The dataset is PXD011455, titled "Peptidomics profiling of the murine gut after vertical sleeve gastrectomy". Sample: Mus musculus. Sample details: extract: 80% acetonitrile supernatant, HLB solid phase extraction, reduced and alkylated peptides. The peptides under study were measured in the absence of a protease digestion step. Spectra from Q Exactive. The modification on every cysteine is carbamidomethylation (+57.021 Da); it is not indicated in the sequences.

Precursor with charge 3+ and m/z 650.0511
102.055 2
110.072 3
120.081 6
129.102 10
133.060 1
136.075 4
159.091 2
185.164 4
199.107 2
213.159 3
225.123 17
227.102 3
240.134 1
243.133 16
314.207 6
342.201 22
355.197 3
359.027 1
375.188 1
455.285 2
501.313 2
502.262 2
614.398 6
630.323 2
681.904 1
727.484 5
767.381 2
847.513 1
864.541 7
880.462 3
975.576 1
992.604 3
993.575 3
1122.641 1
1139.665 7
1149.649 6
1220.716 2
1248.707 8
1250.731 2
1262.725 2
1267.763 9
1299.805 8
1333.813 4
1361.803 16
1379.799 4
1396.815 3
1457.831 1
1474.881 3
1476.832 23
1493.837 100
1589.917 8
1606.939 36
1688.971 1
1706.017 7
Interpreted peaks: y1 +N at 133.060 | y4 +RVL at 501.313 | y5 +L at 614.398 | y6 +I at 727.484 | y7 +H at 864.541 | y8 +Q at 992.604 | y9 +F at 1139.665 | y10 +K at 1267.763 | y11 +E at 1396.815 | y13 +IP at 1606.939 | y14 +V at 1706.017 | b2 +(ac)-SL at 243.133 | b3 +V at 342.201 | b4 +I at 455.285 | y7-NH3 at 847.513 | y8-NH3 at 975.576 | y9-NH3 at 1122.641 | y10-NH3 at 1250.731 | y12-NH3 at 1476.832 | y13-NH3 at 1589.917 | y14-NH3 at 1688.971 | b2-H2O at 225.123 | a1 at 102.055 | a3 at 314.207 | LV-CO internal at 185.164 | PE-CO internal at 199.107 | LV internal at 213.159 | PE internal at 227.102 | PEK internal at 355.197 | PEKF internal at 502.262 | PEKFQ internal at 630.323 | PEKFQH internal at 767.381 | Imm-H at 110.072 | Imm-F at 120.081
Putative IDs: {"(ac)-SLVIPEKFQHILRVLN": "99%"}
Modified residues: acetylation on the N-terminus; Elemental formula: C91H150N24O23; Theoretical neutral mass: 1947.1306 Da; Precursor mass error: +0.5 ppm; Share of listed intensity explained: 55%; Bonds covered: 12 of 15